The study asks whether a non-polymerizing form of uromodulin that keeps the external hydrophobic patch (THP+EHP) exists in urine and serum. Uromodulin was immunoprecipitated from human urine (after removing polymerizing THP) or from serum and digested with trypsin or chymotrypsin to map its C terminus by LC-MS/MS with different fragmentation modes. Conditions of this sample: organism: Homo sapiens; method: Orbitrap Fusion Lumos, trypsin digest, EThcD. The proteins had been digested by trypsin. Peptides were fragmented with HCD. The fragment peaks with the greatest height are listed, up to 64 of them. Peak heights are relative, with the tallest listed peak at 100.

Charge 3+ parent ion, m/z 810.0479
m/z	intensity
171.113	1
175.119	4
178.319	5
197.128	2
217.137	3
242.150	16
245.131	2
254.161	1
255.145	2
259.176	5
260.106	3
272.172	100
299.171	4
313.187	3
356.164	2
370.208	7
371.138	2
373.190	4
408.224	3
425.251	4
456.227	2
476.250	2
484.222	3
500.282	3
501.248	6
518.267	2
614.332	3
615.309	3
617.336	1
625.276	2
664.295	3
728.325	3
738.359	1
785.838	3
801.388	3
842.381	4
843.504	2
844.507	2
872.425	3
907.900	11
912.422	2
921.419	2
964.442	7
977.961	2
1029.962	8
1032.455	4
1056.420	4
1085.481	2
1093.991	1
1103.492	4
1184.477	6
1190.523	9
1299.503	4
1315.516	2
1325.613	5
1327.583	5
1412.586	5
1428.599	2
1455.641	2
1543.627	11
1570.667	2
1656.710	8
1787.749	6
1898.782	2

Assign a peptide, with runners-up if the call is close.
AGLQMIMLDGAHSAC[Carbamidomethyl]AWDIDPR [near certain, 99%]

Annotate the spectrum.
171.113: internal GL, 175.119: y1, 217.137: internal MI-CO, 242.150: b3, 245.131: internal MI, 254.161: y2-H2O, 255.145: y2-NH3, 260.106: internal QM, 272.172: y2, 299.171: internal GLQ, 370.208: b4, 373.190: internal LQM, 484.222: b5-NH3, 500.282: y4, 501.248: b5, 614.332: b6, 615.309: y5, 664.295: y11++, 728.325: y13++, 785.838: y14++, 801.388: y6, 842.381: y15++, 872.425: y7, 907.900: y16++, 964.442: y17++, 1029.962: y18++, 1032.455: y8, 1085.481: y9-H2O, 1093.991: y19++, 1103.492: y9, 1190.523: y10, 1327.583: y11, 1455.641: y13, 1570.667: y14

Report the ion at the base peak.
m/z 272.172 is assigned as y2, that is, the last 2 residues (PR), charge 1+.

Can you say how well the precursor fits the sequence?
m/z (calc) = 810.0451; error = +3.5 ppm.

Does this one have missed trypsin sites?
None were missed.

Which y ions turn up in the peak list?
y1, y2, y4, y5, y6, y7, y8, y9, y10, y11, y13, y14, y15, y16, y17, y18 and y19.